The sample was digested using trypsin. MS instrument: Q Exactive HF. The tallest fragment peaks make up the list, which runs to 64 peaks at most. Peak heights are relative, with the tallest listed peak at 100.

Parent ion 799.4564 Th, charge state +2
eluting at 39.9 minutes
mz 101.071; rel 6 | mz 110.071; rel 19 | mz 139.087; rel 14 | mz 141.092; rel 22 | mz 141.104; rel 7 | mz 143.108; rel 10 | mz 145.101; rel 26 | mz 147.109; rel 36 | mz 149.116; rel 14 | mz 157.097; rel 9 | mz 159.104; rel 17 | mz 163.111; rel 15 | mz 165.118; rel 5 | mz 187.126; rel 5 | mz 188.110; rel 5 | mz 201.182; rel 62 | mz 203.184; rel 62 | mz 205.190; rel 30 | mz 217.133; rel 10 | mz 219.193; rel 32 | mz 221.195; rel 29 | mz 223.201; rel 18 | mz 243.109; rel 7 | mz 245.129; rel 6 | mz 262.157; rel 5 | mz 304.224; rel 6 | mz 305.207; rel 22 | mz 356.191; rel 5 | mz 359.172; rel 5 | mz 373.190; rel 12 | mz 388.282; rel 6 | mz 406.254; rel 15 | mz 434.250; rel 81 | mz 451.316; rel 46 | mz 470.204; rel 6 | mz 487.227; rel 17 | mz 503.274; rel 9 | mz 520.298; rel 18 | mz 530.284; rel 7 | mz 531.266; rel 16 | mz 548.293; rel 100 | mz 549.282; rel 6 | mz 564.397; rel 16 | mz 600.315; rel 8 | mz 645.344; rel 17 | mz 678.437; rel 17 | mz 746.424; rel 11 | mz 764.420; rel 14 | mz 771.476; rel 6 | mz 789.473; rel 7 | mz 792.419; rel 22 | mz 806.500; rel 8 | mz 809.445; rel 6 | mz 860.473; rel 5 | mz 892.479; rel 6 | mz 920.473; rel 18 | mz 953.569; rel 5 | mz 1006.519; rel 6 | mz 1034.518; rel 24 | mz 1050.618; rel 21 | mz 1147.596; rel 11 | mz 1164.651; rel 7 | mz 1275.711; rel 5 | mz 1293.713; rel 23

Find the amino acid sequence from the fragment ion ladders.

The precursor, m/z 799.4564 with charge state 2+, has neutral mass 1596.898 Da.

Reading the y ions from the C-terminus, with water plus a proton (19.018) as the start:
y1 451.316: +432.298 = K(+304.21)
y2 564.397: +113.081 = L/I
y3 678.437: +114.040 = N
y4 806.500: +128.063 = Q
y5 953.569: +147.069 = F
y6 1050.618: +97.049 = P
y7 1164.651: +114.033 = N
MH+ exceeds the last y ion by 433.25, corresponding to E with the terminal +304.21

From the N-terminus, the b series, with one proton (1.007) as its origin:
b1 434.250: +433.243 = E with the terminal +304.21
b2 548.293: +114.043 = N
b3 645.344: +97.051 = P
b4 792.419: +147.075 = F
b5 920.473: +128.054 = Q
b6 1034.518: +114.045 = N
b7 1147.596: +113.078 = L/I
Taking water and the last b ion from MH+ leaves 432.30 = K(+304.21)

Match: (+304.21)-ENPFQNLK(+304.21), calculated mass 1596.909 Da. The mass differences alone cannot distinguish L from I.

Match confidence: high
Matched peaks: 101.071 -> imm Q, 217.133 -> int PF-CO, 243.109 -> int QN, 245.129 -> int PF, 356.191 -> int QNL, 359.172 -> int NPF, 406.254 -> a1, 434.250 -> b1, 451.316 -> y1, 487.227 -> int NPFQ, 520.298 -> a2, 530.284 -> b2-H2O, 531.266 -> b2-NH3, 548.293 -> b2, 564.397 -> y2, 645.344 -> b3, 678.437 -> y3, 764.420 -> a4, 789.473 -> y4-NH3, 792.419 -> b4, 806.500 -> y4, 892.479 -> a5, 920.473 -> b5, 953.569 -> y5, 1006.519 -> a6, 1034.518 -> b6, 1050.618 -> y6, 1147.596 -> b7, 1164.651 -> y7